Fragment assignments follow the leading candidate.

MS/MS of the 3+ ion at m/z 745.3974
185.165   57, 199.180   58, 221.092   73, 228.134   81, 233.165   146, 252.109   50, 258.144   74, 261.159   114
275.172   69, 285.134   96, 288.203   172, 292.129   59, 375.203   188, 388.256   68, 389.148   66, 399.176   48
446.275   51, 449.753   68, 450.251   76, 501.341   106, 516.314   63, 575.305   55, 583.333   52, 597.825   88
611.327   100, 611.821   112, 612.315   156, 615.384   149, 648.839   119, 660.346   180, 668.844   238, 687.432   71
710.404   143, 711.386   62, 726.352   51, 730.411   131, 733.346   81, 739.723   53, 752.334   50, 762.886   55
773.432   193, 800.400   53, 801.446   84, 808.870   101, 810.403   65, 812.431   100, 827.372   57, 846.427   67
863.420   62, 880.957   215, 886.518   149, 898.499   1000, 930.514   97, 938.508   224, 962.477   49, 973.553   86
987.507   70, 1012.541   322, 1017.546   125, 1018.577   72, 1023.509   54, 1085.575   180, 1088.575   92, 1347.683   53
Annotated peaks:
y2 +IR	288.20
y4 +VE	516.31
y5 +V	615.38
y6 +D	730.41
y7 +A	801.45
y8 +P	898.50
y8²⁺	449.75
y9 +N	1012.54
y10²⁺ +H	575.31
y11²⁺ +F	648.84
y13²⁺ +ID	762.89
y14²⁺ +V	812.43
y15²⁺ +H	880.96
y17²⁺ +NV	987.51
b2 +IF	261.16
b3 +N	375.20
b5 +VH	611.33
b6 +V	710.40
b8 +ID	938.51
b9 +F	1085.58
b10²⁺ +H	611.82
b11²⁺ +N	668.84
b14²⁺ +PAD	810.40
a2	233.17
a5	583.33
parent-NH3³⁺	739.72
HN internal	252.11
FH internal	285.13
FHN internal	399.18
y8²⁺ isotope	450.25
Match: IFNVHVIDFHNPADVVEIR
ID confidence: 0.99
Also possible: none
Modifications: none; Theoretical neutral mass: 2233.1644 Da; Mass error: +2.7 ppm; Cleavages seen: 14 of 18; Source protein: Peptidyl-prolyl cis-trans isomerase FKBP10 (FKBP10, Q96AY3); Measured neutral mass: 2233.170 Da; Residues whose order the peaks leave open: I1-F2, I7-D8, V16-E17, I18-R19

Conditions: The sample was taken from Homo sapiens. Recorded for this sample: run type: fraction series; material: cell lysate tryptic digest; method: 2D SCX-RP UHPLC-MS/MS, long gradients; fraction: SCX 100 mM salt step. For these spectra the fragmentation method was HCD.